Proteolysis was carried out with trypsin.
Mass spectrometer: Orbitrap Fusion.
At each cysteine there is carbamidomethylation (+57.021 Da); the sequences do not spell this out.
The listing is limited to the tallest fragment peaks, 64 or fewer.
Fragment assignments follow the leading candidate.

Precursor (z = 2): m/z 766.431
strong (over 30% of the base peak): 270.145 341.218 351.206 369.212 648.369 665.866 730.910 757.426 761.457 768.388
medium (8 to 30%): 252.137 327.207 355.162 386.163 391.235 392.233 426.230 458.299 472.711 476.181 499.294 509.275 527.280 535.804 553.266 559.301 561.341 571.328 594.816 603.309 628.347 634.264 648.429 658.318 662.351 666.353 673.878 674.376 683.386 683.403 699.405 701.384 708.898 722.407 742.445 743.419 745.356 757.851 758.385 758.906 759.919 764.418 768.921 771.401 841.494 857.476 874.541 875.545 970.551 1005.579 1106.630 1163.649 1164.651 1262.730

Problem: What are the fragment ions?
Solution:
391.235	y3
561.341	y5
648.369	y6
761.457	y7
874.541	y8
1005.579	y9
1106.630	y10
1163.649	y11
1262.730	y12
730.910	y14²⁺
270.145	b3
369.212	b4
426.230	b5
527.280	b6
658.318	b7
771.401	b8
673.878	y13-NH3²⁺
722.407	y14-NH3²⁺
252.137	b3-H2O
351.206	b4-H2O
509.275	b6-H2O
341.218	a4
757.426	parent-H2O²⁺
674.376	y13-NH3²⁺ M+1
875.545	y8 M+1

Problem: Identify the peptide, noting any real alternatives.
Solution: {"APTVGTMLLSGIMLK": "99%"}

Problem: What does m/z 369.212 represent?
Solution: Peak m/z 369.212 -> b4: the first 4 residues (APTV), charge 1+.

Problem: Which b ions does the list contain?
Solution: b3, b4, b5, b6, b7 and b8.

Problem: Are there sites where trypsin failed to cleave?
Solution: It has none.